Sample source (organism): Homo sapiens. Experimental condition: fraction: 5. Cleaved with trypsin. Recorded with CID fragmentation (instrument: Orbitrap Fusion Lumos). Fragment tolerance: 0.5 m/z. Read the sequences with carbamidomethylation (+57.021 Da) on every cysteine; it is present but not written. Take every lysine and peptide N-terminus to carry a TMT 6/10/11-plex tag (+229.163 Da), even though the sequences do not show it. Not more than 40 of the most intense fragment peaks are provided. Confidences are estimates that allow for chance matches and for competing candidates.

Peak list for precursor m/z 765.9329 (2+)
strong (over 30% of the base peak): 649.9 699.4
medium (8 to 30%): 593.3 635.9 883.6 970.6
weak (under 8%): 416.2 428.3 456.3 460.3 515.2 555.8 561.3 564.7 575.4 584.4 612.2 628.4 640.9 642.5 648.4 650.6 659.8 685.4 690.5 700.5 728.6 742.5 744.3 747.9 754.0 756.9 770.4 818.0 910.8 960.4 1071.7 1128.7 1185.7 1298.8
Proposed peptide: LLDAQLSTGGIVD [fairly confident, 90%]
Chemical formula: C64[13C]4H116N15[15N]O23
Calculated mass: 1529.8504 Da
Error: +0.6 ppm
Bond coverage: 8 of 12
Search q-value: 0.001
Organism: Homo sapiens
Peak identities: 456.3 (b2), 460.3 (y5), 561.3 (y6), 642.5 (b4), 648.4 (y7), 756.9 (prec-H2O(2+)), 883.6 (b6), 970.6 (b7), 1071.7 (b8), 1128.7 (b9), 1185.7 (b10), 1298.8 (b11)